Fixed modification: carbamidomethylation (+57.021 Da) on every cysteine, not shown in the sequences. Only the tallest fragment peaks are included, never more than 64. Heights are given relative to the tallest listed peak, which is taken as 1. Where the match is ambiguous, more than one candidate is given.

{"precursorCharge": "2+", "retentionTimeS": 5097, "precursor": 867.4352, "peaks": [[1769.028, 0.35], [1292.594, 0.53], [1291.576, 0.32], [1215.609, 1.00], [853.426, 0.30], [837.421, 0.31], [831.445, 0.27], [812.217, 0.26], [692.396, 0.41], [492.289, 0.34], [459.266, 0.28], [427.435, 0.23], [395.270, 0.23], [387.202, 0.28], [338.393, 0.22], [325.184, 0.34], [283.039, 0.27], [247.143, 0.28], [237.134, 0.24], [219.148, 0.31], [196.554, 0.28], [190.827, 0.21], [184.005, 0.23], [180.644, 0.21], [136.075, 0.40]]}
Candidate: VFANSPDTACVIGLNR
Confidence in the match: 0.90
Modifications: only the fixed ones; Formula: C74H120N22O24S; Calculated mass: 1732.8567 Da; Backbone bonds with an ion: 4 of 15; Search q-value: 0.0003; Source protein: ATP-dependent 6-phosphofructokinase (PFKL, A0A671Z490); Residues: 701-716; Organism: Sparus aurata; Residues the ladder does not order: V1-F2, A3-S5, P6-A9, C10-I12, G13-R16
Marked peaks: 459.266 = y4, 831.445 = y7, 1215.609 = y11, 247.143 = b2, 219.148 = a2

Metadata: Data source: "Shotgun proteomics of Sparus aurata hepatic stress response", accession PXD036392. Sample: Sparus aurata. Proteins were digested with trypsin. MS instrument: Q Exactive.